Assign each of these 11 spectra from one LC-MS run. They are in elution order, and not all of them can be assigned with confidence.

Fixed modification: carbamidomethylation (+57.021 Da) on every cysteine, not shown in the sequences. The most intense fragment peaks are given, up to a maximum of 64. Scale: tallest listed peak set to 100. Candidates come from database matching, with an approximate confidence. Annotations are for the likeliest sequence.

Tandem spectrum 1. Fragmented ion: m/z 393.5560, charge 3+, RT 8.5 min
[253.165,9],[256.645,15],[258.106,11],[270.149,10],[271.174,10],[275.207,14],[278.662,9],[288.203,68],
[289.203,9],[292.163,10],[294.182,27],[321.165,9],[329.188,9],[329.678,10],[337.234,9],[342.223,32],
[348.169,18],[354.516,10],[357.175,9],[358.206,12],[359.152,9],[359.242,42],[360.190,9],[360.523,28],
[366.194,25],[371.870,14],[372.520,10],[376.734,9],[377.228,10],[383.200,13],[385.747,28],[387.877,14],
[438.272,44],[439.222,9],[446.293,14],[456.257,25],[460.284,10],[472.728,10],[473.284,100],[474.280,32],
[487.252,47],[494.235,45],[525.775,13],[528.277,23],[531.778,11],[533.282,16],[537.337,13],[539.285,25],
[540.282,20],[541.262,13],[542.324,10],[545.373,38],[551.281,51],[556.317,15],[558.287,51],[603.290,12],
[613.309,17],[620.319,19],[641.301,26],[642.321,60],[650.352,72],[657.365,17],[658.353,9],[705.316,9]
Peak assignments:
253.165 b2-NH3
275.207 y2
387.877 parent-NH3 3+
438.272 y3
528.277 b4
533.282 y8 2+
537.337 y4
642.321 b5
ID: IREENVYKK (fairly confident)
Error: +0.5 ppm
Matched intensity: 14%
Probably mixed in: KTQEAM[Oxidation]NAIR/3 at m/z 393.20, with y2 288.203, b3 358.206, y3 359.242, y4 473.284, b4 487.252, b5 558.287, y5 620.319

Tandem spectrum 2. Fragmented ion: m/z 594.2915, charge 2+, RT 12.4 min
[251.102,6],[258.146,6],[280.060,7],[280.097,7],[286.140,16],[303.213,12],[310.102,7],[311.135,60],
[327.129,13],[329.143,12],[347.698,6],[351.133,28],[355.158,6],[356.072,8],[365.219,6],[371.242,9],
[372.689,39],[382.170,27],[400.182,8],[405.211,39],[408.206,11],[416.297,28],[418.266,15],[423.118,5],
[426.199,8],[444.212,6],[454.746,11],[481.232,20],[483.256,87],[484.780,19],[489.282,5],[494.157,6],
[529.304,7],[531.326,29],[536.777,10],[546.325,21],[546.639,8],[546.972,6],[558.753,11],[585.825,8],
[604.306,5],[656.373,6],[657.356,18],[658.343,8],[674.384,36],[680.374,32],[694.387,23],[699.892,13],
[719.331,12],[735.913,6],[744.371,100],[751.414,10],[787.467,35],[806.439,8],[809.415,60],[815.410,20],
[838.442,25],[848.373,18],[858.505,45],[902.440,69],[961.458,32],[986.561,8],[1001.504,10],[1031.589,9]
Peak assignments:
258.146 a3
286.140 b3
355.158 b4-H2O
371.242 y3
372.689 y6 2+
408.206 y7 2+
426.199 b5-H2O
444.212 b5
483.256 y4-NH3
680.374 y6-CH4SO
744.371 y6
751.414 y7-CH4SO
815.410 y7
838.442 y8-CH4SO
902.440 y8
1001.504 y9
ID: GEVSAPM[Oxidation]EPVR (confident)
Error: +2.7 ppm
Matched intensity: 36%
Probably mixed in: EAQALQQSIAK/2 at m/z 593.82, with b3 329.143, b4 400.182, y4 418.266, y5 546.325, y6 674.384, y7 787.467, y8 858.505, y9 986.561

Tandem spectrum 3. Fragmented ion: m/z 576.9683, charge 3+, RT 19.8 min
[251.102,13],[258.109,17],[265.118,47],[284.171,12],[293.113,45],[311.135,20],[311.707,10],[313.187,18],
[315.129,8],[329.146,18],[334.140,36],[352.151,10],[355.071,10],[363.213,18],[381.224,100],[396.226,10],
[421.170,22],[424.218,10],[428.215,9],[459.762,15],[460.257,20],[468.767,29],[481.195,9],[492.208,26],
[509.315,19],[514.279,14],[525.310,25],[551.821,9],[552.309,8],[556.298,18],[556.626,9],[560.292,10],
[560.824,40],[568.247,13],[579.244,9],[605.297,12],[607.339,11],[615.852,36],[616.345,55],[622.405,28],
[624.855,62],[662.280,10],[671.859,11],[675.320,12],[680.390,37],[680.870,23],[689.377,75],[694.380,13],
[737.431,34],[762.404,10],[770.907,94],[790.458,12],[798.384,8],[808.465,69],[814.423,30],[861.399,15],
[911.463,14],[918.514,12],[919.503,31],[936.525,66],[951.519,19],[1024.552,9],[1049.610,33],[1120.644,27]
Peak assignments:
251.102 internal SY
258.109 internal EQ
265.118 internal YE-CO
284.171 y2
293.113 internal YE
311.135 internal EQA-H2O
311.707 y5 2+
313.187 internal QAI
315.129 internal QAD
329.146 internal EQA
334.140 b3-H2O
352.151 b3
363.213 y3-H2O
381.224 y3
396.226 y7-NH3 2+
421.170 internal YEQ
428.215 internal IQAD
459.762 y8-H2O 2+
460.257 y8-NH3 2+
468.767 y8 2+
481.195 b4
492.208 internal YEQA
509.315 y4
525.310 y9 2+
551.821 y10-H2O 2+
552.309 y10-NH3 2+
560.824 y10 2+
615.852 y11-H2O 2+
616.345 y11-NH3 2+
622.405 y5
624.855 y11 2+
662.280 b6-H2O
680.870 y12-NH3 2+
689.377 y12 2+
737.431 y6
762.404 y13-NH3 2+
770.907 y13 2+
790.458 y7-H2O
808.465 y7
814.423 y14 2+
918.514 y8-H2O
919.503 y8-NH3
936.525 y8
1049.610 y9
1120.644 y10
ID: TSYEQAIQADLKPHK (confident)
Error: -0.7 ppm
Matched intensity: 84%

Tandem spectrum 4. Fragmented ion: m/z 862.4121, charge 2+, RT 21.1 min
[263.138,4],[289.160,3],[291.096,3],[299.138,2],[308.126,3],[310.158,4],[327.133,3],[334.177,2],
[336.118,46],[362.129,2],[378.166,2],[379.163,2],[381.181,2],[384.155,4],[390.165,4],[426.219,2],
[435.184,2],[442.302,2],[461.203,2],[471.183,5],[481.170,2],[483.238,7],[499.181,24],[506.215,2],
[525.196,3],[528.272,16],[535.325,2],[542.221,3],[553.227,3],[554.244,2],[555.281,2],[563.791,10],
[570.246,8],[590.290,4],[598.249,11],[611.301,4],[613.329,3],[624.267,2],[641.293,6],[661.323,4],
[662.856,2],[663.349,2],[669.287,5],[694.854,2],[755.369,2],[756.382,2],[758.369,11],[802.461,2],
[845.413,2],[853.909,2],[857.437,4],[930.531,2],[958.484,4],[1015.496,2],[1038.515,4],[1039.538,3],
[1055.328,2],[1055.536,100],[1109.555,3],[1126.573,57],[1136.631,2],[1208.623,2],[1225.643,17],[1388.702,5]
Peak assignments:
263.138 internal YV
289.160 y2
299.138 internal YY-CO
308.126 a3
327.133 internal YY
334.177 internal YVA
336.118 b3
384.155 internal GYY
426.219 y3
471.183 a4
481.170 b4-H2O
483.238 y4
499.181 b4
528.272 y9 2+
555.281 y10-NH3 2+
563.791 y10 2+
598.249 b5
611.301 y5
613.329 y11 2+
641.293 a6
669.287 b6
694.854 y12 2+
758.369 y6
857.437 y7
958.484 y8
1038.515 y9-NH3
1055.536 y9
1109.555 y10-NH3
1126.573 y10
1208.623 y11-NH3
1225.643 y11
1388.702 y12
ID: DGYYVAPTVFQGHNR (confident)
Error: -1.0 ppm
Matched intensity: 82%

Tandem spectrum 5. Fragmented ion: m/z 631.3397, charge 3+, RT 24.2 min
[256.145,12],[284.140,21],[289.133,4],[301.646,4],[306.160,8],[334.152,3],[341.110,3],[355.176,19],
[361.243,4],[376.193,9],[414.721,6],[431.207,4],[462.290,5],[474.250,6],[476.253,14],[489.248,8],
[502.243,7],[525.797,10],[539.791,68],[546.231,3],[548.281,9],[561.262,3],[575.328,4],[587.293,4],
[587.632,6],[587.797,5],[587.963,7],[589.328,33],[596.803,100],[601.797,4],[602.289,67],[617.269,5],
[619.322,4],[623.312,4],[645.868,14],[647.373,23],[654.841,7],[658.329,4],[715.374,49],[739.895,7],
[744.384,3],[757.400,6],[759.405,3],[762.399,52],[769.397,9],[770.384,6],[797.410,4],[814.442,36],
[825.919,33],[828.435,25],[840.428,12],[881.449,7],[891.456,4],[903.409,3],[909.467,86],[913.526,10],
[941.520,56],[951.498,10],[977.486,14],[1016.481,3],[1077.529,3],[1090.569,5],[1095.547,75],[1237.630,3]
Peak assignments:
301.646 y6 2+
376.193 y4
414.721 b8 2+
476.253 y9 2+
539.791 b10 2+
587.293 b5
589.328 b11 2+
602.289 y6
645.868 b12 2+
658.329 b6
715.374 y7
757.400 b7
759.405 y15 2+
797.410 y8-NH3
814.442 y8
828.435 b8
913.526 a9
941.520 b9
951.498 y9
ID: AFRPDAVAIHVLPESGGR (confident)
Error: -4.8 ppm
Matched intensity: 40%
Probably mixed in: APWFDGGATLTK/2 at m/z 632.32, with b3 355.176, y3 361.243, y4 462.290, b4 502.243, b5 617.269, y7 647.373, y8 762.399, y9 909.467, b10 1016.481, y10 1095.547

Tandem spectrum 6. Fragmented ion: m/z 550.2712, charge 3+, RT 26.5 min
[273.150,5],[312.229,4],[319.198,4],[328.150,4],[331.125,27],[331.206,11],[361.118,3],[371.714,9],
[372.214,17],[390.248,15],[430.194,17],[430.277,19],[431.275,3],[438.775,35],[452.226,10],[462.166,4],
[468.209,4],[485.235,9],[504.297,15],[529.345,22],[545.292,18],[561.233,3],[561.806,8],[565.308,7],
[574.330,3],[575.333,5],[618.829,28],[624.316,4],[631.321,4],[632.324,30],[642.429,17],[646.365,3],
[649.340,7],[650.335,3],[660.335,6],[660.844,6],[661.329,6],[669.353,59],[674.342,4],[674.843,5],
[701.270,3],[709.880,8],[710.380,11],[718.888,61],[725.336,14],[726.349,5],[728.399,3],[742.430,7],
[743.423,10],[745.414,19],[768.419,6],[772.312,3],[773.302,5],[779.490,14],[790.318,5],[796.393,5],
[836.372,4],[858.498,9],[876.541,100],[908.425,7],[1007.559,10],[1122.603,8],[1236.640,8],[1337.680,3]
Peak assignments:
452.226 y3
565.308 y4
631.321 b6-H2O
649.340 b6
725.336 y5
796.393 b7
836.372 y6-NH3
ID: AHPETLFQCLYNR (fairly confident); alternatively MTWDNAALLSPETAK via the M+1 peak (doubtful)
Error: +5.5 ppm
Matched intensity: 6%
Probably mixed in: LVVTNDMPHLVVVGR/3 at m/z 550.31, with b3 312.229, y3 331.206, y4 430.277, y5 529.345, y6 642.429, y7 779.490, y8 876.541, y10 1122.603, y11 1236.640

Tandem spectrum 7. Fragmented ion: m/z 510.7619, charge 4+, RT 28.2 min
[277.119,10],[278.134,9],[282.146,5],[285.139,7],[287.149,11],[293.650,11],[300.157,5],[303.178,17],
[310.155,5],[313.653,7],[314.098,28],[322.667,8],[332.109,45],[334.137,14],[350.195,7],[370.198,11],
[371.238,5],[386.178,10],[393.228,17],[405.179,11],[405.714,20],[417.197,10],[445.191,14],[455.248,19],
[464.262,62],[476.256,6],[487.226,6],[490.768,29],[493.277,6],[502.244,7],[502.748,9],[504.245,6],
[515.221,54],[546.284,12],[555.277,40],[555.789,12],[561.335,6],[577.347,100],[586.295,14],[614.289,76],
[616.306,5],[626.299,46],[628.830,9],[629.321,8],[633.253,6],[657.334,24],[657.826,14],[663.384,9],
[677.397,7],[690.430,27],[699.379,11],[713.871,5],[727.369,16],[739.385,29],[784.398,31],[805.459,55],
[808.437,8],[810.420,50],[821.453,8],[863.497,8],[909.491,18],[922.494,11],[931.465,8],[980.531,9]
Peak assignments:
277.119 internal FE
278.134 y5 2+
282.146 internal EAV-H2O
300.157 internal EAV
303.178 y3
313.653 y6 2+
334.137 internal GFE
370.198 y7 2+
386.178 b4
405.179 internal GFEA
405.714 y8 2+
455.248 y9 2+
476.256 y14 3+
487.226 a5
490.768 y10 2+
515.221 b5
546.284 y11-H2O 2+
586.295 a6
614.289 b6
626.299 y6
628.830 y12 2+
657.334 y13 2+
699.379 a7
713.871 y14 2+
727.369 b7
739.385 y7
784.398 b8
810.420 y8
909.491 y9
931.465 b9
980.531 y10
ID: GRGDEVLGFEAVALAHDGAR (confident)
Error: +0.0 ppm
Matched intensity: 50%

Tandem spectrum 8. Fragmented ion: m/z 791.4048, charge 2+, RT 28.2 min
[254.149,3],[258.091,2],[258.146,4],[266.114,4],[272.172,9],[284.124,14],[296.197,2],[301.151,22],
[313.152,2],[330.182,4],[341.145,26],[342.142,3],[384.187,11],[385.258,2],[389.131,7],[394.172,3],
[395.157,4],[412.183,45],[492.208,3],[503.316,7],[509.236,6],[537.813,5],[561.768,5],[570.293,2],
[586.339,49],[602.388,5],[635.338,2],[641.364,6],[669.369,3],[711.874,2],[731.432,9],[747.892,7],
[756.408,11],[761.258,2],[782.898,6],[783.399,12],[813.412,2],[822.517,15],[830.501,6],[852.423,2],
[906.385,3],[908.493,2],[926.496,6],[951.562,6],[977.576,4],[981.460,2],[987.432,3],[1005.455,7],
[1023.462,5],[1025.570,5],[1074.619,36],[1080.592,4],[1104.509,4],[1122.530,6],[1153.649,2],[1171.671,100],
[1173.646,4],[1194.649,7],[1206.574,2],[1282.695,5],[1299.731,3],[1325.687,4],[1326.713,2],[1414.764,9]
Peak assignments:
330.182 b3-H2O
782.898 parent-NH3 2+
906.385 b9-H2O
1005.455 b10-H2O
1023.462 b10
1104.509 b11-H2O
1122.530 b11
ID: FTVSETGDSVVLTGVA (tentative)

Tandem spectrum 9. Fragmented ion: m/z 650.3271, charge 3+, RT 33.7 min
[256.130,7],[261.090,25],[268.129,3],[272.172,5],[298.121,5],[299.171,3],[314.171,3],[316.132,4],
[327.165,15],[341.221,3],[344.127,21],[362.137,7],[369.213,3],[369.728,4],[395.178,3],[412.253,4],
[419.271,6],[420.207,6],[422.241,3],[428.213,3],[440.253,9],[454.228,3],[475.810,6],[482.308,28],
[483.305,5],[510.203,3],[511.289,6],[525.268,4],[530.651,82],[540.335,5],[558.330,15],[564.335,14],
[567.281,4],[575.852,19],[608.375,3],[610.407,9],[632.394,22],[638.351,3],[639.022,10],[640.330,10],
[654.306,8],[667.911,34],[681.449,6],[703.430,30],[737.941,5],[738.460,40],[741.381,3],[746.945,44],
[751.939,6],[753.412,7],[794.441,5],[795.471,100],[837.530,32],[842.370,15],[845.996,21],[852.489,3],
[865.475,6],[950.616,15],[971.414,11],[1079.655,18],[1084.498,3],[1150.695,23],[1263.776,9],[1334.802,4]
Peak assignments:
341.221 b3
420.207 y4
567.281 y5
608.375 b6
654.306 y6
794.441 b8
842.370 y8
865.475 b9
971.414 y9
1084.498 y10
ID: QIVPGLEGALEGMSFGESK (fairly confident)
Error: -0.9 ppm
Matched intensity: 7%
Probably mixed in: EMTPSAALAEIVGAKPLPR/3 at m/z 651.03, with b2 261.090, y2 272.172, b3 362.137, y4 482.308, y5 610.407, y7 738.460, y8 837.530, y9 950.616, y10 1079.655, y11 1150.695, y12 1263.776

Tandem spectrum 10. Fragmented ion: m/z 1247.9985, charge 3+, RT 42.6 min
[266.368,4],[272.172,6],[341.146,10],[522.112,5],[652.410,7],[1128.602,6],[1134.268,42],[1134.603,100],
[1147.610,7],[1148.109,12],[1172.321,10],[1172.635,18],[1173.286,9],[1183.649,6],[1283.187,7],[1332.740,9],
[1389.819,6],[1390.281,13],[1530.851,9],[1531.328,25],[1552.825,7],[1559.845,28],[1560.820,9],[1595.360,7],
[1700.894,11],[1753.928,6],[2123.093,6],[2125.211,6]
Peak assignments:
272.172 y2
652.410 y6
1134.268 y34 3+
1134.603 y34 3+ M+1
1147.610 y22 2+
1148.109 y22 2+ M+1
1283.187 y25 2+
1332.740 y26 2+
1530.851 y30 2+
1552.825 y15
1700.894 y34 2+
ID: VEIPDAGPGEIVSIAGIEEISIGDTIADAEKPVALPR (tentative)

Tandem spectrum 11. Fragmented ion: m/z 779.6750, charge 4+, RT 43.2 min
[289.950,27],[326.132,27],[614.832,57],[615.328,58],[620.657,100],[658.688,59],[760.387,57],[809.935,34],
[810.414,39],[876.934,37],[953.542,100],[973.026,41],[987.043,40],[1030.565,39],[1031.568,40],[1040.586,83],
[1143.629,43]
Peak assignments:
614.832 b10 2+
615.328 b10 2+ M+1
760.387 b12 2+
809.935 b13 2+
953.542 y9
973.026 b17-H2O 2+
1040.586 y10
ID: QNHHLFQPLLYQVATATLSPSEIAAPLR (tentative)

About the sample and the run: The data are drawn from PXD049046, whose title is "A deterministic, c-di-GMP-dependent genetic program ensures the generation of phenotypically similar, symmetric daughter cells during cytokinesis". In terms of species, the sample is from Myxococcus xanthus. The peptides come from proteins digested with trypsin. Instrument and fragmentation method: Orbitrap Exploris 480, HCD.